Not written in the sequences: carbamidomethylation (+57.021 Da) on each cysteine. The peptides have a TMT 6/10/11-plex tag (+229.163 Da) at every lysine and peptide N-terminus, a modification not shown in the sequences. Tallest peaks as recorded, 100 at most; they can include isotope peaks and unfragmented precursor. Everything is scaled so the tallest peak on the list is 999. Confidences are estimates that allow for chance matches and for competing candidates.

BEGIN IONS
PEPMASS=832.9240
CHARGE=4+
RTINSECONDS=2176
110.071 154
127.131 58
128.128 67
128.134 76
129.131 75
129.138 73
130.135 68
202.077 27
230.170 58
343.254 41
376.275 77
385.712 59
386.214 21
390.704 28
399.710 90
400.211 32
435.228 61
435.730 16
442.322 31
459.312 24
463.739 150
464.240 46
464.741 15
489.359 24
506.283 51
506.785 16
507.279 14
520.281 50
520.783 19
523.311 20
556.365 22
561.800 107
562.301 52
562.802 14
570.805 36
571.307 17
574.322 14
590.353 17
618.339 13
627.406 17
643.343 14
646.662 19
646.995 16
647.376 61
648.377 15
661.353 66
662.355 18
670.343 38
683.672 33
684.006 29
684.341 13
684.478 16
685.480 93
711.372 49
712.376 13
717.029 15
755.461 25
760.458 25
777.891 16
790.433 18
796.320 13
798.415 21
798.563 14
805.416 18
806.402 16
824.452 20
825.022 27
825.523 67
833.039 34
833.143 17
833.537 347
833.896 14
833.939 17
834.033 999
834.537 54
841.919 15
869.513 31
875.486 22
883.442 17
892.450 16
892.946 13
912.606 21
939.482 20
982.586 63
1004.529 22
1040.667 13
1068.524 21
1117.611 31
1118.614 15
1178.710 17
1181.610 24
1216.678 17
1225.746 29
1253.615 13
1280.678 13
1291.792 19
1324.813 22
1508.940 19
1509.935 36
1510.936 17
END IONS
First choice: ICASHAGLTLGEDGATHQVLEDIGMM[+15.9949]K
P(correct): 0.95
Formula: C135[13C]8H236N36[15N]2O46S3 | Calculated monoisotopic mass: 3327.6667 Da | Precursor error: +0.1 ppm | Bond coverage: 20 of 26
Fragment assignments: 376.275 y1, 523.311 y2, 711.372 y4, 824.452 y5, 939.482 y6, 1068.524 y7, 1181.610 y8, 1280.678 y9, 343.254 b1, 574.322 b3, 661.353 b4, 798.415 b5, 399.710 b5(2+), 435.228 b6(2+), 463.739 b7(2+), 520.281 b8(2+), 570.805 b9(2+), 777.891 b13(2+), 806.402 b14(2+), 841.919 b15(2+), 892.450 b16(2+), 683.672 b18(3+), 459.312 y2-64, 506.283 y2-17, 590.353 y3-64, 647.376 y4-64, 760.458 y5-64, 875.486 y6-64, 1004.529 y7-64, 1117.611 y8-64, 1216.678 y9-64, 643.343 b4-18, 390.704 b5-18(2+), 561.800 b9-18(2+), 618.339 b10-18(2+), 883.442 b16-18(2+), 110.071 imm. H, 230.170 whole tag, 127.131 reporter, 128.128 reporter, 128.134 reporter, 129.131 reporter, 129.138 reporter, 130.135 reporter, 400.211 b5(2+) isotope, 435.730 b6(2+) isotope, 464.240 b7(2+) isotope, 464.741 b7(2+) 2nd isotope, 520.783 b8(2+) isotope, 562.301 b9-18(2+) isotope, 562.802 b9-18(2+) 2nd isotope, 571.307 b9(2+) isotope, 648.377 y4-64 isotope, 662.355 b4 isotope, 684.006 b18(3+) isotope, 684.341 b18(3+) 2nd isotope, 712.376 y4 isotope, 892.946 b16(2+) isotope, 1118.614 y8-64 isotope

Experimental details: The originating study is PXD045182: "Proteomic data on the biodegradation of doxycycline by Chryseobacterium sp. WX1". Species of origin: Chryseobacterium sp. P567. Sample details: strain: WX1; material: cells; time: 24 h; medium: doxycycline degradation medium. Proteolysis: trypsin. Mass spectrometer Orbitrap Exploris 480, fragmentation HCD.